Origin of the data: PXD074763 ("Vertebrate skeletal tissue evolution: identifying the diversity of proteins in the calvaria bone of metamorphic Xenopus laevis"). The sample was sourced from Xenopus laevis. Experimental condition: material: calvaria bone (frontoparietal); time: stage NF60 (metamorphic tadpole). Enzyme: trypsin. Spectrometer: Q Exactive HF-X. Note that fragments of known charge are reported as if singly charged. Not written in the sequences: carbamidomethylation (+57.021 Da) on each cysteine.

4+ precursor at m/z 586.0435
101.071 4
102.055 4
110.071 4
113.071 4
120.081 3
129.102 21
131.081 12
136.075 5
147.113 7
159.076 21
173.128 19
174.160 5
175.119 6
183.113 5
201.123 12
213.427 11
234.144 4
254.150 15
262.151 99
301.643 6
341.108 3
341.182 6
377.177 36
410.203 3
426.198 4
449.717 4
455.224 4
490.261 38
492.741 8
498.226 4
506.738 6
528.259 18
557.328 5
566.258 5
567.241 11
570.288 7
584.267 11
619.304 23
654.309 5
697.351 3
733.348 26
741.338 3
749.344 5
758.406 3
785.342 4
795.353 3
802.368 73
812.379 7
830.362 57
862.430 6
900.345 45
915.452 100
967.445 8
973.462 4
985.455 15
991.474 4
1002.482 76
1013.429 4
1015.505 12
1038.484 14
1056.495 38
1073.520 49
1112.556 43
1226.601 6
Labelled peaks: {"147.113": "y1", "234.144": "y2", "1015.505": "y9", "1112.556": "y10", "1226.601": "y11", "557.328": "b5", "758.406": "b7", "1002.482": "b9", "129.102": "y1-H2O", "991.474": "y18-NH3²⁺", "985.455": "b9-NH3", "102.055": "imm. E", "110.071": "imm. H"}
Ranking:
1. KDVTLSNEDLNPSEEHVSISK (confidence 0.90)
Modifications: none
Precursor error: +0.2 ppm
Intensity explained: 19%
Backbone bonds with an ion: 8 of 20
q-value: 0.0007